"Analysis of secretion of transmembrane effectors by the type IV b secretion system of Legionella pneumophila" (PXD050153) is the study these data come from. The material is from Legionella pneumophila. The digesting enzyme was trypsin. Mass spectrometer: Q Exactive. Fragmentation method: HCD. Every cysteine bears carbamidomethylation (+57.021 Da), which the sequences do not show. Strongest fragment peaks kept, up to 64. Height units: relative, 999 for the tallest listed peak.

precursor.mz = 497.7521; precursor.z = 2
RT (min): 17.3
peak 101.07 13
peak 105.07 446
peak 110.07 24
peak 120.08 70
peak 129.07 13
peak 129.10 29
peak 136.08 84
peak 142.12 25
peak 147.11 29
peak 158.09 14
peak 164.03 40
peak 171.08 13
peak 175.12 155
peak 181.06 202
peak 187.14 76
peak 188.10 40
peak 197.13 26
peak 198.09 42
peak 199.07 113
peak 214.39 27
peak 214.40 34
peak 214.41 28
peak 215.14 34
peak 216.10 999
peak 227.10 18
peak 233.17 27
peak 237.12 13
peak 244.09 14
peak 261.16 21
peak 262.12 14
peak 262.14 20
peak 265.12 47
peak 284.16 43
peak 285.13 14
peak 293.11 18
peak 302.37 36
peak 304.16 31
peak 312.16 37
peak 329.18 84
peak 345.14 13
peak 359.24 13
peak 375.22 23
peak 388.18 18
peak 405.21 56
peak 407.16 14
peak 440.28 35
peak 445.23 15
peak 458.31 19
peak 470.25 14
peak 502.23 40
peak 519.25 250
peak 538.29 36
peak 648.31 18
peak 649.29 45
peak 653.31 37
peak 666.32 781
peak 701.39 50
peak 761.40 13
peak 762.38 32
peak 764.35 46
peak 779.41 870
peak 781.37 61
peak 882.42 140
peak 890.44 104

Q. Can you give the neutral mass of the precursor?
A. The value is 993.490 Da, the product of (m/z − 1.00728) and 2.

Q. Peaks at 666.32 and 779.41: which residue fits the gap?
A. Taking the difference yields 113.09, in agreement with leucine or isoleucine (L/I), residue mass 113.08.

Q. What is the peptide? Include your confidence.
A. SQIFNTER, probability 99%

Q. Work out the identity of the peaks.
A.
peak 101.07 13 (immonium Q)
peak 105.07 446 (?)
peak 110.07 24 (?)
peak 120.08 70 (immonium F)
peak 129.07 13 (?)
peak 129.10 29 (?)
peak 136.08 84 (?)
peak 142.12 25 (?)
peak 147.11 29 (?)
peak 158.09 14 (y1-NH3)
peak 164.03 40 (?)
peak 171.08 13 (?)
peak 175.12 155 (y1)
peak 181.06 202 (?)
peak 187.14 76 (?)
peak 188.10 40 (a2)
peak 197.13 26 (?)
peak 198.09 42 (b2-H2O)
peak 199.07 113 (b2-NH3)
peak 214.39 27 (?)
peak 214.40 34 (?)
peak 214.41 28 (?)
peak 215.14 34 (?)
peak 216.10 999 (b2)
peak 227.10 18 (?)
peak 233.17 27 (internal IF-CO)
peak 237.12 13 (?)
peak 244.09 14 (?)
peak 261.16 21 (internal IF)
peak 262.12 14 (internal FN)
peak 262.14 20 (?)
peak 265.12 47 (?)
peak 284.16 43 (?)
peak 285.13 14 (?)
peak 293.11 18 (?)
peak 302.37 36 (?)
peak 304.16 31 (y2)
peak 312.16 37 (b3-NH3)
peak 329.18 84 (b3)
peak 345.14 13 (internal NTE)
peak 359.24 13 (?)
peak 375.22 23 (?)
peak 388.18 18 (y3-NH3)
peak 405.21 56 (y3)
peak 407.16 14 (?)
peak 440.28 35 (?)
peak 445.23 15 (y7-H2O++)
peak 458.31 19 (?)
peak 470.25 14 (?)
peak 502.23 40 (y4-NH3)
peak 519.25 250 (y4)
peak 538.29 36 (?)
peak 648.31 18 (y5-H2O)
peak 649.29 45 (y5-NH3)
peak 653.31 37 (?)
peak 666.32 781 (y5)
peak 701.39 50 (?)
peak 761.40 13 (y6-H2O)
peak 762.38 32 (y6-NH3)
peak 764.35 46 (?)
peak 779.41 870 (y6)
peak 781.37 61 (?)
peak 882.42 140 (?)
peak 890.44 104 (y7-NH3)